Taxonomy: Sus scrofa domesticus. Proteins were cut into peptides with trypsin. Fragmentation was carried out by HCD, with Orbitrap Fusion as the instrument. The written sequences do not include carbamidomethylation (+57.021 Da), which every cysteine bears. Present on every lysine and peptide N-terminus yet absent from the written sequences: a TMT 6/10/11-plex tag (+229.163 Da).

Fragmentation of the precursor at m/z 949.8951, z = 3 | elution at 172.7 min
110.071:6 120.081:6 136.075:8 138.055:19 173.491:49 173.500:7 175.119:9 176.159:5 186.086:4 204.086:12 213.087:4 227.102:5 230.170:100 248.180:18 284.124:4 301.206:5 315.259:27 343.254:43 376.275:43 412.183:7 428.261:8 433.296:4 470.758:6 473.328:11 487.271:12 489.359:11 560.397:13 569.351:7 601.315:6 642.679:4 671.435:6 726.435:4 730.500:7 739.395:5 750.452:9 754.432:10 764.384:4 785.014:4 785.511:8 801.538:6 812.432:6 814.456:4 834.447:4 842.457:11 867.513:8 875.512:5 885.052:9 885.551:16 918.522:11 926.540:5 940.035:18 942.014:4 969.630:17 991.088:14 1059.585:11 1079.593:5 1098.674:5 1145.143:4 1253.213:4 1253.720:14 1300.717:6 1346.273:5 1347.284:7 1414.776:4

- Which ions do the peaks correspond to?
  y1 +K = 376.275, y2 +L = 489.359, y3 +A = 560.397, y5 +GI = 730.500, y6 +A = 801.538, y8 +PA = 969.630, y9 +E = 1098.674, y11(2+) +LK = 785.014, y13(2+) +AE = 885.052, y15(2+) +PD = 991.088, y20(2+) = 1253.213, b1 +L = 343.254, b3 +PE = 569.351, b5 +GQ = 754.432, b6 +L = 867.513, b8 +PD = 1079.593, b12(2+) = 875.512, b13(2+) +E = 940.035, b16(2+) +PAA = 1059.585, a1 = 315.259, a5 = 726.435, PEG internal = 284.124, PEGQ internal = 412.183, whole tag = 230.170, y13(2+) isotope = 885.551

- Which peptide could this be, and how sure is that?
  1. LPEGQLPDAELKEPAAGIALK	99%

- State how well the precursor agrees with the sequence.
  The calculated m/z is 949.8981, so the error is -3.2 ppm.